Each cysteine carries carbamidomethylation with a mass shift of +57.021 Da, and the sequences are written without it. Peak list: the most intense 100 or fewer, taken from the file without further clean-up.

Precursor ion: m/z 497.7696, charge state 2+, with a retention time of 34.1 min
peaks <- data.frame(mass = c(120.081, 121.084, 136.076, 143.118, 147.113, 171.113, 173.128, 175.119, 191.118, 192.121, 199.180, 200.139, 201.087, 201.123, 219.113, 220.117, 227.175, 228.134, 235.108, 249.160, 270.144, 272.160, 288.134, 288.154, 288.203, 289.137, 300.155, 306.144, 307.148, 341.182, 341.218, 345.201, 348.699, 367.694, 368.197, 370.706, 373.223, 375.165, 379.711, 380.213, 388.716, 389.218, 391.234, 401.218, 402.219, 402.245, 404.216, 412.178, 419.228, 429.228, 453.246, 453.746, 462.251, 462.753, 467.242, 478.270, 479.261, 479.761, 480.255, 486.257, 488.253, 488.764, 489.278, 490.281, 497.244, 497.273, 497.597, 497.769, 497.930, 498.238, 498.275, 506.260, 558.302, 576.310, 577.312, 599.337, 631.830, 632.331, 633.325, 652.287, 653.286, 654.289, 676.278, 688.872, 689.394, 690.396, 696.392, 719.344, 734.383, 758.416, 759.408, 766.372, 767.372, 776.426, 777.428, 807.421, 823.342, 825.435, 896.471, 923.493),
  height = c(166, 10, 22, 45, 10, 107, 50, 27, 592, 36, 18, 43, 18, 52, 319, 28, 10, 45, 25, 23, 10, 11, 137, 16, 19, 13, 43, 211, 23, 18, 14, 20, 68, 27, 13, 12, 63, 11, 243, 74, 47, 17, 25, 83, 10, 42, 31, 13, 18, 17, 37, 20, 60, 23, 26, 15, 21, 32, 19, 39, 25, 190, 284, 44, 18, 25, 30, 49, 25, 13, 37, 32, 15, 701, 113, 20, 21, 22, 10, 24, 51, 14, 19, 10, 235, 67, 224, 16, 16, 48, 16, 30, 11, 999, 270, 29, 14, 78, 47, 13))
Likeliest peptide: AFSLSSNLR (prob. 99%)
Precursor mass error: +0.3 ppm
Intensity explained: 79%
Stretches of unproven order: none
Marked peaks: 120.081: F immonium, 121.084: F immonium iso1, 173.128: SL-CO internal, 175.119: y1, 191.118: a2, 192.121: a2 iso1, 200.139: NL-CO internal, 201.123: SL internal, 219.113: b2, 220.117: b2 iso1, 228.134: NL internal, 235.108: FS internal, 270.144: SLS-H2O internal, 288.134: b3-H2O, 288.154: SLS internal, 288.203: y2, 289.137: b3-H2O iso1, 306.144: b3, 307.148: b3 iso1, 345.201: y6^2, 379.711: y7-H2O^2, 380.213: y7-H2O^2 iso1, 388.716: y7^2, 389.218: y7^2 iso1, 391.234: a4, 401.218: b4-H2O, 402.219: b4-H2O iso1, 402.245: y3, 419.228: b4, 453.246: y8-H2O^2, 453.746: y8-H2O^2 iso1, 462.251: y8^2, 462.753: y8^2 iso1, 488.253: b5-H2O, 488.764: precursor-H2O^2, 489.278: y4, 490.281: y4 iso1, 497.769: precursor^2, 498.275: precursor^2 iso1, 506.260: b5, 558.302: y5-H2O, 576.310: y5, 577.312: y5 iso1, 689.394: y6, 690.396: y6 iso1, 758.416: y7-H2O, 776.426: y7, 777.428: y7 iso1, 923.493: y8

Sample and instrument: Experimental condition: run type: standard. Precursors were fragmented using HCD. These are synthetic peptides, not a digest.